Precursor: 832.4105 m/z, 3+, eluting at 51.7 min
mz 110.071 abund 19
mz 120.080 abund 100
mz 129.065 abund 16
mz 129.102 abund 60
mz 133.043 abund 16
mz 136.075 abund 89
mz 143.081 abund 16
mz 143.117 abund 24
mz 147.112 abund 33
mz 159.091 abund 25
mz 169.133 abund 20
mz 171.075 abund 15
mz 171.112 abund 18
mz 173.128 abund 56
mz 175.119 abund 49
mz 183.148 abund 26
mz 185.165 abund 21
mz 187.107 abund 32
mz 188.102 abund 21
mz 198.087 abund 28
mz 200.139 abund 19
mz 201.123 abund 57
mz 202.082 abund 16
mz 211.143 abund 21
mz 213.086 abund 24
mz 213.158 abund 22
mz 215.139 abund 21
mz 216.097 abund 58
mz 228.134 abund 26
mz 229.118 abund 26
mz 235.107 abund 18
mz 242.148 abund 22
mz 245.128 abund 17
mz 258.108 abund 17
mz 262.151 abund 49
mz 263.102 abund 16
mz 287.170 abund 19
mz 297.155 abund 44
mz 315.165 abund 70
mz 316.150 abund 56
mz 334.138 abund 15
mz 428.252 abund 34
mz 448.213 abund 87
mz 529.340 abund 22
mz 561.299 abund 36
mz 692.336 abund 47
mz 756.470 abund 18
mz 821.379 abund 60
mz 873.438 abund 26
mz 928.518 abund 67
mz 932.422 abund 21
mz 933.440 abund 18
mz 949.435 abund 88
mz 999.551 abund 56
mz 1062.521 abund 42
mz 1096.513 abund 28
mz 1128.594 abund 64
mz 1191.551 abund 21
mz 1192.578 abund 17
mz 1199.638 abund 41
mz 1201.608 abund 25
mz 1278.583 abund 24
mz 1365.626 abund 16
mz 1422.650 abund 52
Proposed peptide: NTVIVMTSNLGSSEIQEMIGESR
Match probability: 0.99
Next best: nothing close
Modifications: none
Elemental formula: C102H175N29O39S2
Theoretical neutral mass: 2494.2043 Da
Explained intensity: 38%
Bonds covered: 15 of 22
Order not fixed by the main ion series: N1-T2, V5-L10, G20-E21
Fragment matches: 175.119 [y1], 262.151 [y2], 448.213 [y4], 561.299 [y5], 692.336 [y6], 821.379 [y7], 949.435 [y8], 1062.521 [y9], 1191.551 [y10], 1278.583 [y11], 1365.626 [y12], 1422.650 [y13], 216.097 [b2], 315.165 [b3], 428.252 [b4], 198.087 [b2-H2O], 297.155 [b3-H2O], 188.102 [a2], 287.170 [a3]
Probably co-isolated: SLDFAEAGDNIGALLR (2+, m/z 831.43): 201.123 [b2], 316.150 [b3], 529.340 [y5], 756.470 [y7], 928.518 [y9], 999.551 [y10], 1128.594 [y11], 1199.638 [y12]

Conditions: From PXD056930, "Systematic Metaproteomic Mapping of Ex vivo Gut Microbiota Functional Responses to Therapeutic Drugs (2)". For digestion, trypsin was used. The mass spectrometer used was Orbitrap Exploris 480, with HCD as the fragmentation method.